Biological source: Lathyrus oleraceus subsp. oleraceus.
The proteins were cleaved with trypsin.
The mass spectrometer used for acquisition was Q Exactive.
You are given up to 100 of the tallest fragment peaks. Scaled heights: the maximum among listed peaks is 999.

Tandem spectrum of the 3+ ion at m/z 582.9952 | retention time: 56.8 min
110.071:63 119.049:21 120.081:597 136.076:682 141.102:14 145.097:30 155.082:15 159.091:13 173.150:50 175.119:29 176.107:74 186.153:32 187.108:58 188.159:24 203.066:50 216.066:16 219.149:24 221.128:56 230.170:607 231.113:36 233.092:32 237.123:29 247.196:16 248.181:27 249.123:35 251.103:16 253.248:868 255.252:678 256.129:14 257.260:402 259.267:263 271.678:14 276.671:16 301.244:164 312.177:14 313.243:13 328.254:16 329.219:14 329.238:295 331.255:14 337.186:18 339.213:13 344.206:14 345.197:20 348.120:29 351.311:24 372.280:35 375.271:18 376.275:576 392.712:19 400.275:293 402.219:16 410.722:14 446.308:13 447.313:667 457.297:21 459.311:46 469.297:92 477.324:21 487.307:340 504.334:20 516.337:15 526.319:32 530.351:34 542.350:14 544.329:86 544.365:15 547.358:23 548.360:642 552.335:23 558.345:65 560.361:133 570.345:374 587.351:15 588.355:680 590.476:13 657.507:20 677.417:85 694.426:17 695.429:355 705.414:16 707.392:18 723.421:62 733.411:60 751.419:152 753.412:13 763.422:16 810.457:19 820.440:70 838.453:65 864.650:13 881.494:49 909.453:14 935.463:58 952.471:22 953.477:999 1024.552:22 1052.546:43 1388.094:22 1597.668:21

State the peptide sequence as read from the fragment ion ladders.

A precursor at m/z 582.9952 with charge 3+ means a neutral mass of 1745.964 Da.

Series: y; read from: C-terminus; start: water plus a proton (19.018):
y1 376.275: +357.257 = K(+229.16)
y2 447.313: +71.038 = A
y3 548.360: +101.047 = T
y4 695.429: +147.069 = F
Subtracting the last y ion from MH+: 1051.54 = an unresolved gap

Series: b; read from: N-terminus; start: a proton (1.007):
b1 329.238: +328.231 = V with the terminal +229.16
b2 400.275: +71.037 = A
b3 487.307: +87.032 = S
b4 588.355: +101.048 = T
b5 751.419: +163.064 = Y
b6 838.453: +87.034 = S
b7 953.477: +115.024 = D
b8 1052.546: +99.069 = V

The peptide comes out as (tmt)-VASTYSDVFTAK(tmt), calculated mass 1745.961 Da.

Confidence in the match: 99%
Peak assignments:
120.081	imm. F
136.076	imm. Y
203.066	internal SD
221.128	internal FT-CO
230.170	cleaved tag
231.113	internal FT-H2O
233.092	internal YS-H2O
249.123	internal FT
251.103	internal YS
301.244	a(1)
329.238	b(1)
339.213	y(4)-H2O++
372.280	a(2)
376.275	y(1)
400.275	b(2)
447.313	y(2)
459.311	a(3)
469.297	b(3)-H2O
487.307	b(3)
530.351	y(3)-H2O
548.360	y(3)
560.361	a(4)
570.345	b(4)-H2O
588.355	b(4)
677.417	y(4)-H2O
695.429	y(4)
723.421	a(5)
733.411	b(5)-H2O
751.419	b(5)
810.457	a(6)
820.440	b(6)-H2O
838.453	b(6)
935.463	b(7)-H2O
953.477	b(7)
1024.552	a(8)
1052.546	b(8)